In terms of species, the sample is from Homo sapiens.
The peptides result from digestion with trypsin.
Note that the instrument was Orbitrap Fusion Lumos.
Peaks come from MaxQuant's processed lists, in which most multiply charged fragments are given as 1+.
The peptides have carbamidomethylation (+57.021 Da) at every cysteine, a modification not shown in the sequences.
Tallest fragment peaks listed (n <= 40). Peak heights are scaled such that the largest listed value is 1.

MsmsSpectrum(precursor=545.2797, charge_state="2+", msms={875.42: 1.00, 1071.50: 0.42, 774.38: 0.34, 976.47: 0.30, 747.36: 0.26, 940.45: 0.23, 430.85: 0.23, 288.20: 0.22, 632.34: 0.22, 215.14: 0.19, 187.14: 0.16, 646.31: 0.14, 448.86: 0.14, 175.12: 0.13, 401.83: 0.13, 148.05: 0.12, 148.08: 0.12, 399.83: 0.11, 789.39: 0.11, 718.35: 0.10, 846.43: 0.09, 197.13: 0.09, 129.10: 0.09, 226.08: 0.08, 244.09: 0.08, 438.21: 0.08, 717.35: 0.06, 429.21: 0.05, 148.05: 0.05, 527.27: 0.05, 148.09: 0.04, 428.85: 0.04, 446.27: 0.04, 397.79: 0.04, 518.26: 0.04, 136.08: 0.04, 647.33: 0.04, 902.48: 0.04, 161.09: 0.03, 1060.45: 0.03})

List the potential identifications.
ITTGAQDDLR (99%)

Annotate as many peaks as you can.
| m/z | ion |
|---|---|
| 875.42 | y8 |
| 774.38 | y7 |
| 976.47 | y9 |
| 288.20 | y2 |
| 215.14 | b2 |
| 187.14 | a2 |
| 646.31 | y5 |
| 175.12 | y1 |
| 197.13 | b2-H2O |
| 244.09 | internal QD |
| 438.21 | y8²⁺ |
| 717.35 | y6 |
| 429.21 | y8-H2O²⁺ |
| 518.26 | y4 |

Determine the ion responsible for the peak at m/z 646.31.
m/z 646.31 is due to y5, that is, the last 5 residues (QDDLR), charge 1+.

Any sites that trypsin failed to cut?
Missed cleavages: none.

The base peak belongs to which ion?
m/z 875.42 is labelled y8, which refers to the last 8 residues (TGAQDDLR), charge 1+.

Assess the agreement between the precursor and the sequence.
Expected m/z 545.2804; deviation -1.2 ppm.